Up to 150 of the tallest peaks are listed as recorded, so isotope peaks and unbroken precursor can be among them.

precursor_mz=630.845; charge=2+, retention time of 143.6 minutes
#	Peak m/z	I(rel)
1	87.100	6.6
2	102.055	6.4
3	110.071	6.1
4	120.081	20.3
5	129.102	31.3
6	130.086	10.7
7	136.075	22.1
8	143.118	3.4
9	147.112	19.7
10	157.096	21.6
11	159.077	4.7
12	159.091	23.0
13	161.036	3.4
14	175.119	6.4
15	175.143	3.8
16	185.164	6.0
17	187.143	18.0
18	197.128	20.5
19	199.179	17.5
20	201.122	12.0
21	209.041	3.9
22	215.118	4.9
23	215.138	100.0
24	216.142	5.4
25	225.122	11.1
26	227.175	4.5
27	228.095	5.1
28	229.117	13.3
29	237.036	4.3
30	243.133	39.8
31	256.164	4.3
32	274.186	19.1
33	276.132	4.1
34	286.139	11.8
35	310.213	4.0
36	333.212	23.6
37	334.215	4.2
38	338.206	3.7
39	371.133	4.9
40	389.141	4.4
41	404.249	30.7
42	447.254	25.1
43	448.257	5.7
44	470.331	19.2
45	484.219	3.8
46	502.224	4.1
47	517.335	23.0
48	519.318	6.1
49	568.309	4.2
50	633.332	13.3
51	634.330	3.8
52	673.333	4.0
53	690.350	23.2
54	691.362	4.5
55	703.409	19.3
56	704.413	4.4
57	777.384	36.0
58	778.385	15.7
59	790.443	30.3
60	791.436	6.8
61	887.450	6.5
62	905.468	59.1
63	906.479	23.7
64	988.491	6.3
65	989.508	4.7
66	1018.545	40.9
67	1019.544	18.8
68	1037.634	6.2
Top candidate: ELIDSWIASVK
Confidence in the match: 99%
Modified residues: none; Calculated mass: 1259.6762 Da; Bond coverage: 8 of 10; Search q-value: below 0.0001; Species: Saccharomyces cerevisiae; Neutral mass: 1259.675 Da; Order not fixed by the main ion series: E1-L2, S9-V10
Peak assignments: 147.112 = y1, 333.212 = y3, 404.249 = y4, 517.335 = y5, 703.409 = y6, 790.443 = y7, 905.468 = y8, 1018.545 = y9, 243.133 = b2, 129.102 = y1-H2O, 130.086 = y1-NH3, 887.450 = y8-H2O, 225.122 = b2-H2O, 338.206 = b3-H2O, 102.055 = a1, 215.138 = a2, 159.077 = internal-AS, 199.179 = internal-LI-CO, 201.122 = internal-ID-CO, 227.175 = internal-LI, 229.117 = internal-ID, 371.133 = internal-DSW-H2O, 389.141 = internal-DSW, 502.224 = internal-IDSW, 159.091 = imm. W, 216.142 = a2 isotope, 334.215 = y3 isotope, 704.413 = y6 isotope, 906.479 = y8 isotope, 1019.544 = y9 isotope

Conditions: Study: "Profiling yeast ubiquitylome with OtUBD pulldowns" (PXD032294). This sample is of Saccharomyces cerevisiae origin. The sample: material: whole cell lysate, affinity pulldown eluate; medium: YPD; time: mid-exponential phase. The peptides result from digestion with trypsin. Instrument | Q Exactive.